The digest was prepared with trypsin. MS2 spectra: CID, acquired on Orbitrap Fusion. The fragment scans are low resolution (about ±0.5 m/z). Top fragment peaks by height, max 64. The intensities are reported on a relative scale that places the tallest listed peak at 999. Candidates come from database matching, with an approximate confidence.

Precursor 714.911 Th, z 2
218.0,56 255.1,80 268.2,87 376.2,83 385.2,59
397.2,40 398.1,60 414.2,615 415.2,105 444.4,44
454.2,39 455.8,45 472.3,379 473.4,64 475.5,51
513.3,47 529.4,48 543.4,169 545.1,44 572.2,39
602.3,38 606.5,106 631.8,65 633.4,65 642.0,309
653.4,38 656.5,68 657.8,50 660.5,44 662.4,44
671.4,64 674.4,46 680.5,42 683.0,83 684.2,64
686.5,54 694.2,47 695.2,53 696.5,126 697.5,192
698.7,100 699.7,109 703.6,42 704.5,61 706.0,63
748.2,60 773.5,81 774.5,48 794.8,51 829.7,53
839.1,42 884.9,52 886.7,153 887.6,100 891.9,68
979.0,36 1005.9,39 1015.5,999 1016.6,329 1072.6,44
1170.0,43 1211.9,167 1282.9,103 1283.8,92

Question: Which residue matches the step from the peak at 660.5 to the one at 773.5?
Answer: The gap is 113.0, which matches leucine or isoleucine (L/I), residue mass 113.1.

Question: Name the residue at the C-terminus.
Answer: The residue is glutamine (Q).

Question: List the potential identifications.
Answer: (+229.16)-TIESILEPVAQ
How sure: 99%

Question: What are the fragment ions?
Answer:
- y2, 218.0
- y4-NH3, 397.2
- y4, 414.2
- y4 M+1, 415.2
- b2, 444.4
- y5, 543.4
- y6, 656.5
- b4, 660.5
- parent-H2O²⁺, 706.0
- b5, 773.5
- b5 M+1, 774.5
- b6, 886.7
- b6 M+1, 887.6
- b7, 1015.5
- b7 M+1, 1016.6
- b9, 1211.9
- b10, 1282.9
- b10 M+1, 1283.8

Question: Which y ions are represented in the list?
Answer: y2, y4, y5 and y6.

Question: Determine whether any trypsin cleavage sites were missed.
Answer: The peptide contains none.

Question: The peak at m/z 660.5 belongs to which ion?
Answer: At m/z 660.5 the ion is b4, which denotes the first 4 residues (TIES), charge 1+.

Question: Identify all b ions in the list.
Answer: b2, b4, b5, b6, b7, b9 and b10.